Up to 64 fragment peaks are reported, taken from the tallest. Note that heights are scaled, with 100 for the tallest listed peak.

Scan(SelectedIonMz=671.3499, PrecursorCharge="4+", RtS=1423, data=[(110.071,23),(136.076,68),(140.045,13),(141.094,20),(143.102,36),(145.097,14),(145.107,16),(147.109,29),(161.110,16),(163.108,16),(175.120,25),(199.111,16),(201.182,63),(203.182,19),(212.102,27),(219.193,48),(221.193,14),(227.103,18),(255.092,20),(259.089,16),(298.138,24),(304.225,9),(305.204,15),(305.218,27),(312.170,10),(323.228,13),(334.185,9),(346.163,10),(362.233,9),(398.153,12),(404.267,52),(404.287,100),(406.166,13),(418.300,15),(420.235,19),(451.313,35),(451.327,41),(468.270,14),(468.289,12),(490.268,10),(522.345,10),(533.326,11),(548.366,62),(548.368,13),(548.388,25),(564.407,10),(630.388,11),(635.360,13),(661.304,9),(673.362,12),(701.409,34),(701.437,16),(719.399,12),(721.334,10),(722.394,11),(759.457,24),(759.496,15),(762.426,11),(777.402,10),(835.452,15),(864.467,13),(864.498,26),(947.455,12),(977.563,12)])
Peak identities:
b(1)	404.287
Imm-Y	136.076
y(1)	451.313
b(4)	701.409
y(4)	759.457
internal PEA	298.138
b(5)	864.467
y(2)	548.368
b(6)	977.563
b(3)	630.388
Proposed sequence: (itraq8)-VPEAYLQNGNFEEQPNPK(itraq8) (highly likely)
Mods: an iTRAQ 8-plex tag on the N-terminus and an iTRAQ 8-plex tag on K18
Theoretical neutral mass: 2681.3911 Da
Mass error: -7.7 ppm
Intensity explained: 25%
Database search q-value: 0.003
Neutral mass: 2681.370 Da

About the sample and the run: Sample species: Arachis hypogaea. Sample details: run type: fraction series; material: shell; extract: high-pH reversed-phase peptide fraction; itraq channels: mixed treatment conditions. Digestion of the proteins employed trypsin. MS instrument: TripleTOF 5600.